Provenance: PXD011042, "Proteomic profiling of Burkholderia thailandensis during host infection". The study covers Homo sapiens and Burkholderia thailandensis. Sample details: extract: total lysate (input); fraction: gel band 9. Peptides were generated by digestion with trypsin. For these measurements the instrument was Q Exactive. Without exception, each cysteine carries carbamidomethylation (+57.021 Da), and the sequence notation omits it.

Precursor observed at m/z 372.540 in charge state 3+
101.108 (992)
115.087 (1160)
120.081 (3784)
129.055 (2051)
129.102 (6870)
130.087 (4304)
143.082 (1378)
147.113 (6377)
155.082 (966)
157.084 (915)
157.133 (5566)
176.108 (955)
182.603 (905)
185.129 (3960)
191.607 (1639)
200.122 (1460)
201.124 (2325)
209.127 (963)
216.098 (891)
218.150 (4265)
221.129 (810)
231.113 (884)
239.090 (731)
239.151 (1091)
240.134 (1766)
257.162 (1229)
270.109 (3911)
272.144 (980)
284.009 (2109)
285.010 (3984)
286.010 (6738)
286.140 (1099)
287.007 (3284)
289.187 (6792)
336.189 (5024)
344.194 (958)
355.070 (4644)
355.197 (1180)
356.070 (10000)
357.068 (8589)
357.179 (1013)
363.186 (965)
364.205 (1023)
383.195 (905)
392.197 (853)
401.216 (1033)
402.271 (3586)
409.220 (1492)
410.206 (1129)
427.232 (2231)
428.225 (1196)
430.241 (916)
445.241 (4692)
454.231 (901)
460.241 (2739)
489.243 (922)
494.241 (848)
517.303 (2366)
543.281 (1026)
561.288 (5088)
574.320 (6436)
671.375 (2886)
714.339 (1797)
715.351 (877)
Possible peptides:
1. KQSTPGDIAAK (confident)
Modifications: none
Bonds covered: 9 of 10
Source protein: Small ribosomal subunit protein uS5 (rpsE, Q2SU44)
Residues: 152-162
Residues the ladder does not order: K1-Q2
Peak labels:
a1 101.11
b2-H2O++ 120.08
y1-H2O 129.10
y1-NH3 130.09
y1 147.11
y2-NH3 201.12
y2 218.15
b2-H2O 239.15
b2-NH3 240.13
b2 257.16
internal PGD 270.11
internal STP 286.14
y3 289.19
y7++ 336.19
b3 344.19
internal GDIA 357.18
internal PGDI 383.20
y4 402.27
b4-H2O 427.23
b4 445.24
internal PGDIA 454.23
y5 517.30
y6 574.32
y7 671.38
b7 714.34